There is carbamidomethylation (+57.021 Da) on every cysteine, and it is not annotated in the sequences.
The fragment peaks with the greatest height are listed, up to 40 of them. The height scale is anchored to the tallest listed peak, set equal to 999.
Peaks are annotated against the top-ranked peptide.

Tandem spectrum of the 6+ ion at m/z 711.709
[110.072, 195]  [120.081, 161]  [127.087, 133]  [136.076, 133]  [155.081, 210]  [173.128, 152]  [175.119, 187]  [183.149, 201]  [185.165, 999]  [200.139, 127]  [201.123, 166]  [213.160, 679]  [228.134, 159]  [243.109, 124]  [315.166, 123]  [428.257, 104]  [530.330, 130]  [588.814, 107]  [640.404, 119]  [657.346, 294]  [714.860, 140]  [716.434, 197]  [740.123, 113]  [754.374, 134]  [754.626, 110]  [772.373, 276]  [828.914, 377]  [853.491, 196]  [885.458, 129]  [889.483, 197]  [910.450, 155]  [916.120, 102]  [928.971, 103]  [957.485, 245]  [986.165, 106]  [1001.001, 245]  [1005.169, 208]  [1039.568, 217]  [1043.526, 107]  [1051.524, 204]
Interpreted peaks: imm H at 110.072, GP-CO internal at 127.087, imm Y at 136.076, GP internal at 155.081, LS-CO internal at 173.128, y1 at 175.119, a2 at 185.165, LN-CO internal at 200.139, LS internal at 201.123, b2 at 213.160, LN internal at 228.134, NQ internal at 243.109, SLN internal at 315.166, y4 at 530.330, y9^2+ at 588.814, b6 at 640.404, y10^2+ at 657.346, y11^2+ at 714.860, y6 at 716.434, y12^2+ at 772.373, y13^2+ at 828.914, y7 at 853.491, y14^2+ at 885.458, y24^3+ at 916.120, y15^2+ at 928.971, y16^2+ at 957.485, y26^3+ at 986.165, y17^2+ at 1001.001, y27^3+ at 1005.169, y8 at 1039.568, y18^2+ at 1051.524
Proposed peptide: LVLSLNLGSNQLGPIYGHTSVTSGSLLDDHHWHSVLIER (confidence 99%)
PTMs: none
Molecular formula: C190H298N54O58
Monoisotopic mass: 4264.2029 Da
Intensity explained: 84%
Source protein: Contactin-associated protein-like 2 (Cntnap2, Q9CPW0)
Location: 245-283
Measured neutral mass: 4264.210 Da
Residues whose order the peaks leave open: L1-V2, L3-N6, L7-L12, P14-I15, Y16-V21, S34-V35, L36-E38

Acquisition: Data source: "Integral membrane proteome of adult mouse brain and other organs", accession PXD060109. The sample was prepared from Mus musculus. Recorded for this sample: genotype: wild type; material: forebrain; extract: integral membrane fraction (carbonate-extracted); time: adult. Protein digestion was performed with trypsin.